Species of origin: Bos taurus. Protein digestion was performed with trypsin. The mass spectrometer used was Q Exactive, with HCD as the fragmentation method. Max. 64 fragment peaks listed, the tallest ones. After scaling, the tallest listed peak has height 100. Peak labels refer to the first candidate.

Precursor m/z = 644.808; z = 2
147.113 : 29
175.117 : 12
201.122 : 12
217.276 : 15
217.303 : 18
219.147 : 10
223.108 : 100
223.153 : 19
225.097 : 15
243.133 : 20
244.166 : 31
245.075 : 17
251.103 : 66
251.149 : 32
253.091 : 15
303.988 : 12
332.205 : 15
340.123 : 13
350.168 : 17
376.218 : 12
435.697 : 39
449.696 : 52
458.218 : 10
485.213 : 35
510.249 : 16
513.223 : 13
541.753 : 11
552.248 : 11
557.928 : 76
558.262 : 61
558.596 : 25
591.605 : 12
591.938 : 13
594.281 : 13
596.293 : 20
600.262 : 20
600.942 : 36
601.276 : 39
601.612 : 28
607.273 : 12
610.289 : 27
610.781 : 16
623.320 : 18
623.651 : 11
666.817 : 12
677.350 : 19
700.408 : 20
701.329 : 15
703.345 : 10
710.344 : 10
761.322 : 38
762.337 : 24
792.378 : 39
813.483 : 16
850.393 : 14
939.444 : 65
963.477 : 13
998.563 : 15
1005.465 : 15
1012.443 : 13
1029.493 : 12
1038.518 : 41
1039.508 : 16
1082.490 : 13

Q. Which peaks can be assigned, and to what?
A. 147.11 y1 +K | 376.22 y4 +ASA | 677.35 y7 +SDV | 792.38 y8 +D | 939.44 y9 +F | 1038.52 y10 +V | 251.10 b2 +SY | 350.17 b3 +V | 201.12 y2-NH3 | 223.11 a2

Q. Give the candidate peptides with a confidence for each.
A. SYVFDSDVASAK
Confidence in the match: 99%

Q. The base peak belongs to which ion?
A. m/z 223.108: a2, the first 2 residues (SY), charge 1+, minus CO.